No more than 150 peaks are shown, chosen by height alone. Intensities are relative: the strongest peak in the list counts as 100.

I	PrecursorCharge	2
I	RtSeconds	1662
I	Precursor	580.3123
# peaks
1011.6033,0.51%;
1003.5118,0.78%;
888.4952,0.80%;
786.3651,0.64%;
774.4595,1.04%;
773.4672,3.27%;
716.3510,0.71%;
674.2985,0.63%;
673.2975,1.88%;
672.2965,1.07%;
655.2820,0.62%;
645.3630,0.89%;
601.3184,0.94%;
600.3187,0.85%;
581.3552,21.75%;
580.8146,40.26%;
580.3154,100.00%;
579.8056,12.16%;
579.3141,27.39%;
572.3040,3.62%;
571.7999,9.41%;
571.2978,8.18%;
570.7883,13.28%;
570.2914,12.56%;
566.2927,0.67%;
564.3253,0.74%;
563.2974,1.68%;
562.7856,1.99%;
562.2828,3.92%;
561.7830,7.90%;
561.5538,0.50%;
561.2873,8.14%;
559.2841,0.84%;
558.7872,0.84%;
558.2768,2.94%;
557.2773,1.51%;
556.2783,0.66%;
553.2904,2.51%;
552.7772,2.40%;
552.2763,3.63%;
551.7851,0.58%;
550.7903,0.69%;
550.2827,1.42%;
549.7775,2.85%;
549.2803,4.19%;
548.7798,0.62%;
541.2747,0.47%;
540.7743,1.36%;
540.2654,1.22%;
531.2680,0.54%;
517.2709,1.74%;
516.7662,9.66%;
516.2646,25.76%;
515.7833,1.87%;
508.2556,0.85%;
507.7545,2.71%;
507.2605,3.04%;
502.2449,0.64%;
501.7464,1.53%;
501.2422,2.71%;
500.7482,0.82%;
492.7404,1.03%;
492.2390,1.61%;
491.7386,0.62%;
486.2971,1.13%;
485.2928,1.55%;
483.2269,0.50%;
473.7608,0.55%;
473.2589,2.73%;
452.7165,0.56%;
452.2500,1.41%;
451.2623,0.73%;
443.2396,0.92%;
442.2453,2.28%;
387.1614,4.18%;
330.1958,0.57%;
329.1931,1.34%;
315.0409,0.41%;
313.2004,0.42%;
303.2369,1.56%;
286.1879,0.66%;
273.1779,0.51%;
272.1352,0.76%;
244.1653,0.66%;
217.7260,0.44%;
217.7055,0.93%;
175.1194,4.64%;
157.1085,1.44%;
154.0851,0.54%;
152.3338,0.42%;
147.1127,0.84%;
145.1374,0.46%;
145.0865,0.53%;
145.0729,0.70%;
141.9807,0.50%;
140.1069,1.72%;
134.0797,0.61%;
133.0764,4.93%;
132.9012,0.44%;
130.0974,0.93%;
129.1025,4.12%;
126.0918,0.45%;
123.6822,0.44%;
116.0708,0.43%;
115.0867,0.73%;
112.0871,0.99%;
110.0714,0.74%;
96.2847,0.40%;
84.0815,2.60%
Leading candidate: RDDGLSAAARK (confident)
Elemental formula: C46H82N18O17
Calculated monoisotopic mass: 1158.6105 Da
Bonds covered: 6 of 10
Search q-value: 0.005
Source protein: Small EDRK-rich factor 2 (SERF2, P84101)
Protein positions: 27-37
Precursor neutral mass: 1158.610 Da
Residues whose order the peaks leave open: G4-L5, S6-A8, A9-R10
Peak annotations:
* 147.1127 = y1
* 773.4672 = y8
* 888.4952 = y9
* 1003.5118 = y10
* 272.1352 = b2
* 387.1614 = b3
* 557.2773 = b5
* 786.3651 = b8
* 507.2605 = b10^2+
* 129.1025 = y1-H2O
* 286.1879 = y2-NH3
* 571.7999 = prec-NH3^2+
* 580.3154 = prec^2+
* 84.0815 = imm(K-NH3)
* 112.0871 = imm(R-NH3)
* 572.3040 = prec-NH3^2+ isotope
* 580.8146 = prec^2+ isotope
Apparently also in the isolation window: RGLDDDRGPR, charge 2, m/z 578.79; its peaks: y1 175.1194, y3 329.1931, y4 485.2928, y5 600.3187, b6 672.2965

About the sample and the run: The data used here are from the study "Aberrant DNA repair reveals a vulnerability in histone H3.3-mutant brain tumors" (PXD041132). Origin (species): Homo sapiens. Recorded for this sample: strain: U2OS; material: cells (histone gel bands from total extract). Cleavage enzyme: trypsin. The mass spectrometer used was Q Exactive HF, with HCD as the fragmentation method.